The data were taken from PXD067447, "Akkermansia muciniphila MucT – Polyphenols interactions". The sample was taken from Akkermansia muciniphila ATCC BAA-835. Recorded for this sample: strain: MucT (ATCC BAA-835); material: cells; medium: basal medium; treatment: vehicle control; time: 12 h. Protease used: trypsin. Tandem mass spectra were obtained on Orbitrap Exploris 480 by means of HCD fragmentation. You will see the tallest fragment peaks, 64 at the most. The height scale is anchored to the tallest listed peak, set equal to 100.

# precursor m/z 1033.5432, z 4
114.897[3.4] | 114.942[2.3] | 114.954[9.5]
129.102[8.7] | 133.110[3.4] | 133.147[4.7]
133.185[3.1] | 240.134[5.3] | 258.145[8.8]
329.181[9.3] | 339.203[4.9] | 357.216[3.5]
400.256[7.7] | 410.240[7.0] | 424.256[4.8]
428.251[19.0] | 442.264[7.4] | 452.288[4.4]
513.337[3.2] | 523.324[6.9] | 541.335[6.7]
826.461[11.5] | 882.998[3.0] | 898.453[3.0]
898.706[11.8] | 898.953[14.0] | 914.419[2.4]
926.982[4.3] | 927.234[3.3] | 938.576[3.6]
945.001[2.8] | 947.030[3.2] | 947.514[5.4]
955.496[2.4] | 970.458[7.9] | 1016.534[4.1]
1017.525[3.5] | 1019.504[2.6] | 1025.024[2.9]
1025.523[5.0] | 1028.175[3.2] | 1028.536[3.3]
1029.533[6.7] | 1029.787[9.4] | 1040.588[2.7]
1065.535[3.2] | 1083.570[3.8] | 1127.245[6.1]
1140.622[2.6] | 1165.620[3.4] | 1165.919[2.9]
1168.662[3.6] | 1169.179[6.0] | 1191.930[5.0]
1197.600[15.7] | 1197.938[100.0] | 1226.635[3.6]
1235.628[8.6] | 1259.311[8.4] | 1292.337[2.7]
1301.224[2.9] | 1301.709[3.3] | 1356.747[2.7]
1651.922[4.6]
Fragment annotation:
240.134 → b3-H2O
258.145 → b3
329.181 → int ASVA
339.203 → b4-H2O
357.216 → b4
400.256 → a5
410.240 → b5-H2O
428.251 → b5
513.337 → a6
523.324 → b6-H2O
541.335 → b6
826.461 → y8
882.998 → y17^2+
955.496 → y9
1083.570 → y10
1140.622 → y11
1197.600 → y33^3+
1651.922 → y16
Match: VASVAIPDMGEHDVMETAKAWKIPSLTLGKEHAAVSVSR
Reliability: 90%
Mods: none
Precursor error: +3.5 ppm
Source protein: DNA topoisomerase (Amuc_0898, B2UQJ6)
Residues: 731-769
Organism: Akkermansia muciniphila
Precursor neutral mass: 4130.144 Da
Order not fixed by the main ion series: V1-S3, P7-K22, P24-L28, H32-R39